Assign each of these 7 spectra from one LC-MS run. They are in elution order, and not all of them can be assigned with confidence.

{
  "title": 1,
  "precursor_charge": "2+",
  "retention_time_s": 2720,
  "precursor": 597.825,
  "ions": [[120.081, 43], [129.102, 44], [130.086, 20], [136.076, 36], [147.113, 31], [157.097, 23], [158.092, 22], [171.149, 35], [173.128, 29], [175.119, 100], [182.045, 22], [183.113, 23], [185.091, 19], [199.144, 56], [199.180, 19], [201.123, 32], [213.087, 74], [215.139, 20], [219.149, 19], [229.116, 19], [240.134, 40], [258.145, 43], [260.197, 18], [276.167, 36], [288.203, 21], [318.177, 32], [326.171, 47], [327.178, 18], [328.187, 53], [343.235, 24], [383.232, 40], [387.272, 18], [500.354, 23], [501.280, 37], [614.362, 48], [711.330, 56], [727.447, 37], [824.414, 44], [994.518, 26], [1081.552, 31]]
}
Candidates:
#1 ISGLIYE(me)ETR 45%
#2 ISGLIYEE(me)TR 45%
Localization is not certain.
Precursor neutral mass: 1193.635 Da
Fragment annotation for the first candidate: immonium Y 136.08 | y1-NH3 158.09 | a2 173.13 | y1 175.12 | b2-H2O 183.11 | b2 201.12 | b3-H2O 240.13 | b3 258.15 | y2 276.17 | y5 711.33 | y6 824.41 | y8 994.52 | y9 1081.55

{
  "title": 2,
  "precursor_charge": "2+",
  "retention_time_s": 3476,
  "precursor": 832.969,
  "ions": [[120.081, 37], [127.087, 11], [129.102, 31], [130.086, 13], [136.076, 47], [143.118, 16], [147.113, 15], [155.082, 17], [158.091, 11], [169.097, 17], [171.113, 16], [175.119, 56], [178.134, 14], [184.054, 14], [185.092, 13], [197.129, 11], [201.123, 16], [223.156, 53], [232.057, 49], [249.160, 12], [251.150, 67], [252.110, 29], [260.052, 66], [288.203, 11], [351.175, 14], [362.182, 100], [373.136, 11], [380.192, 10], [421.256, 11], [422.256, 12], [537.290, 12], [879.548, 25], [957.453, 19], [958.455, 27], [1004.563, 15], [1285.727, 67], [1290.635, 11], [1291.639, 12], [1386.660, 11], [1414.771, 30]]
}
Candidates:
#1 HLEPALAFQLE(me)LNR 35%
Precursor neutral mass: 1663.923 Da
Fragment annotation: immonium F 120.08 | y1-NH3 158.09 | PA internal 169.10 | y1 175.12 | a2 223.16 | b2 251.15 | b3-H2O 362.18 | b3 380.19 | y11 1285.73 | y12 1414.77

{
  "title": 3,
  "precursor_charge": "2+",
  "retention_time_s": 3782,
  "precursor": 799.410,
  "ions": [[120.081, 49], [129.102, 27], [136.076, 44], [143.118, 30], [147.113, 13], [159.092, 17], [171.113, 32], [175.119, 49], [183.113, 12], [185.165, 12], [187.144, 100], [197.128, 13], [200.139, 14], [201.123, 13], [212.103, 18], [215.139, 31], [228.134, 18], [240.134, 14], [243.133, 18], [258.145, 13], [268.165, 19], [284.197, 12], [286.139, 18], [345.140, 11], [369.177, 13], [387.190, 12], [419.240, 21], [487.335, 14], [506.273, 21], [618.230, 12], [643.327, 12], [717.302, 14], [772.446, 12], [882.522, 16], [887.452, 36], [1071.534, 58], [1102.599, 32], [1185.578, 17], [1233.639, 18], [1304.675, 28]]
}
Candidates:
#1 AVLENPSPFHSPFR 99%
Mods: none
Molecular formula: C74H108N20O20
Calculated mass: 1596.8049 Da
Bond coverage: 9 of 13
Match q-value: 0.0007
Precursor neutral mass: 1596.805 Da
Fragment annotation: immonium F 120.08 | a2 143.12 | b2 171.11 | y1 175.12 | b3 284.20 | y3 419.24 | y4 506.27 | y5 643.33 | y7 887.45 | y9 1071.53 | y10 1185.58

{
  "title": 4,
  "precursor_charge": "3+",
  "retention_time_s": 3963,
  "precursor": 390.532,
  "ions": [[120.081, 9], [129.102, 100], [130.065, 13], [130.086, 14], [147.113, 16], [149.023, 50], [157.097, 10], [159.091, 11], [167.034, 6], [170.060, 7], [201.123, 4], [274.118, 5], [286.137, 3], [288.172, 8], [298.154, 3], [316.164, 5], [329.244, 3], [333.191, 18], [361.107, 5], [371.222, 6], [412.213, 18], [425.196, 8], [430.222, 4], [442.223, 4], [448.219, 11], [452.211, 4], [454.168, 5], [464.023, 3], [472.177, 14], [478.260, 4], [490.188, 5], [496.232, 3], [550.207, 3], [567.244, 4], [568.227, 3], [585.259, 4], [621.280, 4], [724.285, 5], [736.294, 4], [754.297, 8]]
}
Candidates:
#1 GVISDILDWK, carrying an aluminium ion in place of three protons (+23.958 Da) at an undetermined site 90%
Precursor neutral mass: 1168.574 Da
Fragment annotation: a2 129.10 | y1-NH3 130.09 | y1 147.11 | b2 157.10 | immonium W 159.09 | IS internal 201.12 | y2-NH3 316.16 | y2 333.19 | y3-H2O 454.17 | y3 472.18 | y4 585.26

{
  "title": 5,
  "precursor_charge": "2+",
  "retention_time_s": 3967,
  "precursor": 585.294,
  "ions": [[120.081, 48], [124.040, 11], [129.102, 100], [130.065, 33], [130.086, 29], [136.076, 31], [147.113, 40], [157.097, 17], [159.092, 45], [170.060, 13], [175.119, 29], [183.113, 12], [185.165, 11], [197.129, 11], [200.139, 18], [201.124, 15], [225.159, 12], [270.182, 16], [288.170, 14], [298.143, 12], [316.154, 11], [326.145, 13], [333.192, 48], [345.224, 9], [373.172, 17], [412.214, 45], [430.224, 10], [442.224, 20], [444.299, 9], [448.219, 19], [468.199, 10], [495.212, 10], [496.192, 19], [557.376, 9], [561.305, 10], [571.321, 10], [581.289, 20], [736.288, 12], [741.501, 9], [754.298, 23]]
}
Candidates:
#1 GVISDILDWK plus an aluminium ion in place of three protons (+23.958 Da), site not determined 90%
Precursor neutral mass: 1168.573 Da
Fragment annotation: a2 129.10 | y1-NH3 130.09 | y1 147.11 | b2 157.10 | immonium W 159.09 | IS-H2O internal 183.11 | IS internal 201.12 | b3 270.18 | y2 333.19 | y3 448.22 | y4 561.31

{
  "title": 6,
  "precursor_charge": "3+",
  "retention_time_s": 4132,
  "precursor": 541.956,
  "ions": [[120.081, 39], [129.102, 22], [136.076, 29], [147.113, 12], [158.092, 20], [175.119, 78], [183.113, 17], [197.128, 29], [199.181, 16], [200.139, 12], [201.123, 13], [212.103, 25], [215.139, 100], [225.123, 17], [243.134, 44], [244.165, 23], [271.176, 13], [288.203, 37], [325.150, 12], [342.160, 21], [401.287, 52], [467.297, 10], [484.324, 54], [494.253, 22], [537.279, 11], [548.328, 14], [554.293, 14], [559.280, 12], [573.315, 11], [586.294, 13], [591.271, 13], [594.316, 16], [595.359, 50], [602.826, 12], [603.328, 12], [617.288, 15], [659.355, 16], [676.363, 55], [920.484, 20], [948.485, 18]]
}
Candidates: unidentified
Precursor neutral mass: 1622.846 Da

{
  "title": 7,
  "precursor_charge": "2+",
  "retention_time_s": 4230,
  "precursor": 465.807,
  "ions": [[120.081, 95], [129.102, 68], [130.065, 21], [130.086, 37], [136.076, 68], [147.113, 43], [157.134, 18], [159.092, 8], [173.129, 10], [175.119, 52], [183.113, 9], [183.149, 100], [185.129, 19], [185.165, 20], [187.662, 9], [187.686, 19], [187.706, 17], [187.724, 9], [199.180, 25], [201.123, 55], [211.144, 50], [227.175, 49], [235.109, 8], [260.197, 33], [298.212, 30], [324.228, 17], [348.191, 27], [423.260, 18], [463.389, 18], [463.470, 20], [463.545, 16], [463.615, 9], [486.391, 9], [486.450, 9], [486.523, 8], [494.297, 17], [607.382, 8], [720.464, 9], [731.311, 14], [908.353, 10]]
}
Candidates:
#1 PLLLAYLK 99%
Mods: none
Molecular formula: C47H79N9O10
Calculated mass: 929.5950 Da
Bond coverage: 6 of 7
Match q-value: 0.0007
Precursor neutral mass: 929.599 Da
Fragment annotation: y1-H2O 129.10 | y1-NH3 130.09 | immonium Y 136.08 | y1 147.11 | a2 183.15 | b2 211.14 | y2 260.20 | LLA internal 298.21 | b3 324.23 | LAY internal 348.19 | y3 423.26 | y4 494.30 | y5 607.38 | y6 720.46

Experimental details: Sample: Homo sapiens. Tandem affinity purification-mass spectrometry was used to find proteins bound to RIF1, a DNA end-joining factor acting downstream of 53BP1. SFB-tagged endogenous RIF1 (CRISPR knock-in) was purified from soluble and chromatin fractions of 293T cells. Reverse purifications used overexpressed SFB-tagged ASF1A or ASF1B. Experimental condition: strain: HEK293T; material: cells; genotype: overexpression of SFB-tagged ASF1B; treatment: bait: SFB-ASF1B; extract: tandem affinity purification. The digest was prepared with trypsin. MS instrument: Q Exactive HF | fragmentation: HCD.